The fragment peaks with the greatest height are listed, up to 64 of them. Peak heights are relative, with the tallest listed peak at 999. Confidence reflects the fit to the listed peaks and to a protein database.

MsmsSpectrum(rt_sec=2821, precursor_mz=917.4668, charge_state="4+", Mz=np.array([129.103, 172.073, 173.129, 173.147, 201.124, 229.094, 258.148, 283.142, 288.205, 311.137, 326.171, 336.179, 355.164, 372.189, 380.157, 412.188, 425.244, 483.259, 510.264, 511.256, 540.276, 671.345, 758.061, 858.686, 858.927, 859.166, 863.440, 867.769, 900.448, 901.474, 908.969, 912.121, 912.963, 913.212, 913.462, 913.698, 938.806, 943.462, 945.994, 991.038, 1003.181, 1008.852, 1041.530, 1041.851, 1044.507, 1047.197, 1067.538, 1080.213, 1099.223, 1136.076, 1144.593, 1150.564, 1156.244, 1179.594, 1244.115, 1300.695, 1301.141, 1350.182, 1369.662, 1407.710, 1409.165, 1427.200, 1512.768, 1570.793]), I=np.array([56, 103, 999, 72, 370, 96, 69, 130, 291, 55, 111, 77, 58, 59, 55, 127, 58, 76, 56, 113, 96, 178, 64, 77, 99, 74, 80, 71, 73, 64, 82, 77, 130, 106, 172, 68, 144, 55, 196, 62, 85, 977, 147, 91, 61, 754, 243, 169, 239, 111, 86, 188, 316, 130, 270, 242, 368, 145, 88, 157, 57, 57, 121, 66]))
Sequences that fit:
  SLGNGVDPIDVIESHGADSLRFMLVTGNTPGNDLR (0.99)
Mods: none; Molecular formula: C156H252N46O54S; Mass error: +7.4 ppm; Cleavages seen: 17 of 34; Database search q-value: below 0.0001; Neutral mass: 3665.838 Da
Ion assignments: 172.07: GN internal; 173.13: a2; 201.12: b2; 229.09: GNG internal; 258.15: b3; 288.21: y2; 326.17: DPI internal; 336.18: y6++; 355.16: b4-NH3; 372.19: b4; 412.19: b5-NH3; 425.24: VDPI internal; 510.26: b6-H2O; 511.26: b6-NH3; 671.35: y6; 900.45: y25+++; 912.96: p-H2O++++; 913.21: p-NH3++++; 913.46: p-NH3++++ iso1; 938.81: y26+++; 943.46: y9; 945.99: y17++; 1008.85: y28+++; 1044.51: y10; 1047.20: y29+++; 1067.54: b11; 1080.21: y30+++; 1099.22: y31+++; 1136.08: y21++; 1156.24: y33+++; 1179.59: y22++; 1244.12: y23++; 1350.18: y25++; 1407.71: y26++; 1512.77: y28++

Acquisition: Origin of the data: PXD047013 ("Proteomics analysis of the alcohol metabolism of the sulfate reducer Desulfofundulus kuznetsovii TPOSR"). The specimen is from Desulfofundulus sp. TPOSR. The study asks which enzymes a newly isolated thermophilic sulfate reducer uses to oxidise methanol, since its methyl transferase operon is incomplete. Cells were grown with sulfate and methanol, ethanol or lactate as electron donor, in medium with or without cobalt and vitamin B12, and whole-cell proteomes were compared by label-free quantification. Sample conditions: strain: TPOSR (DSM 110707); genome: GCF_011393055.1; material: cells; treatment: lactate (20 mM) as electron donor; time: mid-exponential phase. Proteins were cut into peptides with trypsin. Instrument: Orbitrap Exploris 480, HCD.